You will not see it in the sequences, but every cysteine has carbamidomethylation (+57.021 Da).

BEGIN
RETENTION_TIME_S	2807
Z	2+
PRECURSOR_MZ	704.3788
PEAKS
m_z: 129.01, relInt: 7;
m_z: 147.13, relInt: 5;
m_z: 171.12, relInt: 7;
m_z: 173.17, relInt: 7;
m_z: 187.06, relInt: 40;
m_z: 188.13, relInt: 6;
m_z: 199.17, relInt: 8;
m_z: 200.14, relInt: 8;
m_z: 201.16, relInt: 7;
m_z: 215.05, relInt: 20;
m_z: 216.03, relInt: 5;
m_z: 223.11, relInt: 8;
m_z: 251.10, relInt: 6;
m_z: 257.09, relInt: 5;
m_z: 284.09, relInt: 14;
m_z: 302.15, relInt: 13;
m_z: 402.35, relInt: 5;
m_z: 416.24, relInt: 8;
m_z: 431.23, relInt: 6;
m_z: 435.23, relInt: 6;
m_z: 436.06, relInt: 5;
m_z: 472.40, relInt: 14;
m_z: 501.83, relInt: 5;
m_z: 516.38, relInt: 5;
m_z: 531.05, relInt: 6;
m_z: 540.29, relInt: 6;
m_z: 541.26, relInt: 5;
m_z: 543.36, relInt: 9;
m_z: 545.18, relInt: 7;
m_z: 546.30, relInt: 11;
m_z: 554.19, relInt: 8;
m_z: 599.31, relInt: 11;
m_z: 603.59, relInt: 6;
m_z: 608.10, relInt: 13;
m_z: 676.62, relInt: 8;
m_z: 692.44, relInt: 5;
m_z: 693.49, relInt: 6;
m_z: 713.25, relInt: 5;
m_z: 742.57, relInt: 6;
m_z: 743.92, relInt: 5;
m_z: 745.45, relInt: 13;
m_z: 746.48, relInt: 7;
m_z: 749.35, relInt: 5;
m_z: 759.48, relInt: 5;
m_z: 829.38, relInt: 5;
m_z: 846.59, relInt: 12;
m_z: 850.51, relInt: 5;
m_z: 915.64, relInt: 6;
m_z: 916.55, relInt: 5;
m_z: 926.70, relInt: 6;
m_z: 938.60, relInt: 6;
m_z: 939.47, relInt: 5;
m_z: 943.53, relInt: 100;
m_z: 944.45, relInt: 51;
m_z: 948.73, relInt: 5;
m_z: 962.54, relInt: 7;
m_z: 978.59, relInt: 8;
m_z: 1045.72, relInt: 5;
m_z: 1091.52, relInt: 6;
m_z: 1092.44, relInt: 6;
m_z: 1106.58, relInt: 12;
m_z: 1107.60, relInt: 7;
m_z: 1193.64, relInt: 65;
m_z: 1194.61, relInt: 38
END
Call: TISYPTSLEALGR, probability 0.99
Modified residues: none
Calculated monoisotopic mass: 1406.7405 Da
Cleavages seen: 6 of 12
Measured neutral mass: 1406.743 Da
Marked peaks: 416.24 [y4]; 745.45 [y7]; 846.59 [y8]; 943.53 [y9]; 472.40 [y9++]; 1106.58 [y10]; 1193.64 [y11]; 215.05 [b2]; 302.15 [b3]; 829.38 [y8-NH3]; 284.09 [b3-H2O]; 187.06 [a2]; 746.48 [y7 iso1]; 944.45 [y9 iso1]; 1107.60 [y10 iso1]; 1194.61 [y11 iso1]

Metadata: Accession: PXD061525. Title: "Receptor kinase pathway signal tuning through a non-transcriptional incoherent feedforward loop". Source organism: Arabidopsis thaliana. Conditions of this sample: treatment: CLE45 peptide; material: roots; dose: 20 nM; time: 3 h treatment; extract: anti-GFP immunoprecipitate, gel lane 15-250 kDa. Cleaved with trypsin. Data acquired on Orbitrap Fusion. Low-resolution MS/MS; allow 0.5 m/z on fragment masses.